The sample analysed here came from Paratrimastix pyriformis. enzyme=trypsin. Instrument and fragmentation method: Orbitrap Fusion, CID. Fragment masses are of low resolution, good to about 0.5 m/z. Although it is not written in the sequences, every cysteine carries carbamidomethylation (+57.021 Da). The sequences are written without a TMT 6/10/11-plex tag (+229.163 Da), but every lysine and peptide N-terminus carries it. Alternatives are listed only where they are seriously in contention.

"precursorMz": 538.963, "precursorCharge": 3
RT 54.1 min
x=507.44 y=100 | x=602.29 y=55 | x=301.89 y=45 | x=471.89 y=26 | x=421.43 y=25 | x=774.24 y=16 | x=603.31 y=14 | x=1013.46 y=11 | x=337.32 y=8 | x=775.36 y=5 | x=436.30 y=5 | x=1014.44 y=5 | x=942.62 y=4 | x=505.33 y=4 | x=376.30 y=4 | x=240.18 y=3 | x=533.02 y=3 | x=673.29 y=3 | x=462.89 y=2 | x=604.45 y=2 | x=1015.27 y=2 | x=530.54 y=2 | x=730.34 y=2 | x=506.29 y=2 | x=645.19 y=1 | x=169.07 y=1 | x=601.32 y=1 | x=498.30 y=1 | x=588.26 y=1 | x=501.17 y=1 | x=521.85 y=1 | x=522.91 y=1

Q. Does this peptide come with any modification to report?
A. No modifications to list.

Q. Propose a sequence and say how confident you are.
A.
* AAESGEPAAPEK (0.99)

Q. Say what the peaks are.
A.
376.30,y1
505.33,y2
602.29,y3
301.89,y3²⁺
673.29,y4
337.32,y4²⁺
421.43,y6²⁺
774.24,b6
436.30,b7²⁺
942.62,b8
471.89,b8²⁺
1013.46,b9
507.44,b9²⁺
462.89,b8-H2O²⁺
533.02,parent-H2O³⁺
506.29,y2 13C
603.31,y3 13C
775.36,b6 13C
1014.44,b9 13C

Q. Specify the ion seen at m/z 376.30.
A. What appears at m/z 376.30 is y1, namely the last residue (K), charge 1+.

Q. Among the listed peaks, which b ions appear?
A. b6, b7, b8 and b9.

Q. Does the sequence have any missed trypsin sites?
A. None.

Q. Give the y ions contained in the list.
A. y1, y2, y3, y4 and y6.